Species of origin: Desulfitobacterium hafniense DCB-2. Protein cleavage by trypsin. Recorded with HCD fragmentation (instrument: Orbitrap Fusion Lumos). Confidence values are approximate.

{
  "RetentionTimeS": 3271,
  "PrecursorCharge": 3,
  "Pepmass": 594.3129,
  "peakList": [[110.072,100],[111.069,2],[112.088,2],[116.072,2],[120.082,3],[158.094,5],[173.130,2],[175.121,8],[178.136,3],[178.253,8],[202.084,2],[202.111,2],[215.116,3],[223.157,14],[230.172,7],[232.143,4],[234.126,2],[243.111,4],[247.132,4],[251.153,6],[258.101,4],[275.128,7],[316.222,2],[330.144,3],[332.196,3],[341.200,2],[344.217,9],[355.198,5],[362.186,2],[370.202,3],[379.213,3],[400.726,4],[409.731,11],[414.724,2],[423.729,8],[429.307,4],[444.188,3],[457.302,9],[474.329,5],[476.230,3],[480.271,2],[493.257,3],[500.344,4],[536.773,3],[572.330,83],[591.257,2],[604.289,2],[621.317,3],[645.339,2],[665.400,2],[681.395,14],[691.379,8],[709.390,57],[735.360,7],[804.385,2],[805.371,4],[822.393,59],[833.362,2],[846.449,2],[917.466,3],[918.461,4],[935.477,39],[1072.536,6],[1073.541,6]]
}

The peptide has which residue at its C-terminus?
Residue: arginine (R).

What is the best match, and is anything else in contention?
(+229.16)-NLDHHISNQNFGR 0.99

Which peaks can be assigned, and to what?
110.072: imm(H), 112.088: imm(R-17), 120.082: imm(F), 158.094: y(1)-17, 175.121: y(1), 202.084: SN internal, 215.116: y(2)-17, 223.157: HI-28 internal, 230.172: whole tag, 232.143: y(2), 243.111: NQ internal, 247.132: y(4)(2+), 251.153: HI internal, 275.128: HH internal, 316.222: a(1), 330.144: SNQ internal, 344.217: b(1), 355.198: b(4)(2+), 362.186: y(3)-17, 379.213: y(3), 414.724: b(5)-18(2+), 423.729: b(5)(2+), 429.307: a(2), 444.188: SNQN internal, 457.302: b(2), 476.230: y(4)-17, 480.271: b(6)(2+), 493.257: y(4), 536.773: y(9)(2+), 572.330: b(3), 604.289: y(5)-17, 621.317: y(5), 681.395: a(4), 691.379: b(4)-18, 709.390: b(4), 735.360: y(6), 804.385: y(7)-18, 805.371: y(7)-17, 822.393: y(7), 846.449: b(5), 917.466: y(8)-18, 935.477: y(8), 1072.536: y(9), 1073.541: y(9) isotope

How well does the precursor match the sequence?
That is an error of +11.3 ppm, since the calculated m/z is 594.3062.

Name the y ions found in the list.
y1, y2, y3, y4, y5, y6, y7, y8 and y9.